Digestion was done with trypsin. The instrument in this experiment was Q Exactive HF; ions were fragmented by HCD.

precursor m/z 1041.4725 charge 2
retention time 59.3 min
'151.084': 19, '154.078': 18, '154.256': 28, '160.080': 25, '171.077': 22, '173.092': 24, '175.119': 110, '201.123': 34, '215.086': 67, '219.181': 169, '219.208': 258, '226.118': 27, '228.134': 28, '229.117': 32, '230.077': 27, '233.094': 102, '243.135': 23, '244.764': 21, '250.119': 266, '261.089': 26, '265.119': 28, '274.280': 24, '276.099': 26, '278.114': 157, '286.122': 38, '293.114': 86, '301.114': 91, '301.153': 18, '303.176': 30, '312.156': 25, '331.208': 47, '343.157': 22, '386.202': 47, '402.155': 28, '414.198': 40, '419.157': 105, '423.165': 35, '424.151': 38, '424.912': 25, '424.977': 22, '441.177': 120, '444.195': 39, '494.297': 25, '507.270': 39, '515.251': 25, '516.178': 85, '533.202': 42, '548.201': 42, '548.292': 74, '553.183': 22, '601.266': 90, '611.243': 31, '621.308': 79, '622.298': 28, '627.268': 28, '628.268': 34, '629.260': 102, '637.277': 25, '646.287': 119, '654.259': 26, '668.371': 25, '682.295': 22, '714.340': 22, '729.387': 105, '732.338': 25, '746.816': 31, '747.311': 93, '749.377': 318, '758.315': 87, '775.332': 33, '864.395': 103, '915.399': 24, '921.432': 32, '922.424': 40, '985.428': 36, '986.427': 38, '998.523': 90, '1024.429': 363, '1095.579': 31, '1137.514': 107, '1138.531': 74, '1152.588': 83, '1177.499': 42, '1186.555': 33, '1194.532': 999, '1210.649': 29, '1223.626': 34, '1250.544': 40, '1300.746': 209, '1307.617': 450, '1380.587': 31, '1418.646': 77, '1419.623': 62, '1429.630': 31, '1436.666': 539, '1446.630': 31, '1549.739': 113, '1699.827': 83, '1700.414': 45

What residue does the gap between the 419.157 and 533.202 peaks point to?
The observed gap, 114.045, agrees with the residue mass of asparagine (N), 114.043.

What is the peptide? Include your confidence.
MTADNIEIGIC[Carbamidomethyl]DQNGFQR
ID confidence: 0.99

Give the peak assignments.
  175.119 y1
  303.176 y2
  507.270 y4
  621.308 y5
  749.377 y6
  864.395 y7
  1024.429 y8
  1137.514 y9
  1194.532 y10
  1307.617 y11
  1436.666 y12
  1549.739 y13
  233.094 b2
  419.157 b4
  533.202 b5
  646.287 b6
  775.332 b7
  732.338 y6-NH3
  1177.499 y10-NH3
  1418.646 y12-H2O
  1419.623 y12-NH3
  215.086 b2-H2O
  286.122 b3-H2O
  516.178 b5-NH3
  628.268 b6-H2O
  629.260 b6-NH3
  758.315 b7-NH3
  173.092 int(TA)
  228.134 int(NI)
  230.077 int(DN)
  243.135 int(IE)
  301.114 int(ADN)
  414.198 int(ADNI)

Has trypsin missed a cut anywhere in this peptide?
It has none.

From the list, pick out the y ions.
y1, y2, y4, y5, y6, y7, y8, y9, y10, y11, y12 and y13.